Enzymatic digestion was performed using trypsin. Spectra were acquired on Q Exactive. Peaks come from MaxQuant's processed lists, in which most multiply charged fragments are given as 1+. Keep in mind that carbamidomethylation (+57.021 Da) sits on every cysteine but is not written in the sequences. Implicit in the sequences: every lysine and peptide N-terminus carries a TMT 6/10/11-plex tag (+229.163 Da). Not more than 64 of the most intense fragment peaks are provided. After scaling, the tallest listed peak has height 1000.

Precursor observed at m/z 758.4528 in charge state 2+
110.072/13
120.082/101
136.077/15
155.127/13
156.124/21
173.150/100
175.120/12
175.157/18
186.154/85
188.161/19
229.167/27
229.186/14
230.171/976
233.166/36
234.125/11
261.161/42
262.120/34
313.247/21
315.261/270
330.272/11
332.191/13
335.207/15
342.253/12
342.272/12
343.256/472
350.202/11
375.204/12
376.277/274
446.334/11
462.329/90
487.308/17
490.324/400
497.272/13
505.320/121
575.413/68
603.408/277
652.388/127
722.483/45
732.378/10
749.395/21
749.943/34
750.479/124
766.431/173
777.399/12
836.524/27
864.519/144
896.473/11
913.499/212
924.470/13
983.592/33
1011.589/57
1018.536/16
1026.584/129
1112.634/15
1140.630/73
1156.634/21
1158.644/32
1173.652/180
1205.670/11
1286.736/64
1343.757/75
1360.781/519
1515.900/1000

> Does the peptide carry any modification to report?
Negative.

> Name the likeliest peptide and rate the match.
LFLFNFEK 0.99

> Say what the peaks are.
376.28 [y1], 505.32 [y2], 652.39 [y3], 766.43 [y4], 913.50 [y5], 1026.58 [y6], 1173.65 [y7], 343.26 [b1], 490.32 [b2], 603.41 [b3], 750.48 [b4], 864.52 [b5], 1011.59 [b6], 1140.63 [b7], 487.31 [y2-H2O], 375.20 [y4-NH3++], 896.47 [y5-NH3], 1156.63 [y7-NH3], 315.26 [a1], 462.33 [a2], 575.41 [a3], 722.48 [a4], 836.52 [a5], 983.59 [a6], 1112.63 [a7], 749.94 [p-NH3++], 1515.90 [p], 233.17 [internal FL-CO], 234.13 [internal FN-CO], 261.16 [internal FL], 262.12 [internal FN], 120.08 [imm(F)], 230.17 [intact tag]

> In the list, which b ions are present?
b1, b2, b3, b4, b5, b6 and b7.

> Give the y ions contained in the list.
y1, y2, y3, y4, y5, y6 and y7.

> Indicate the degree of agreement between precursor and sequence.
+0.5 ppm, based on a calculated m/z of 758.4524.

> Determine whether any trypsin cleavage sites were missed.
No site was missed.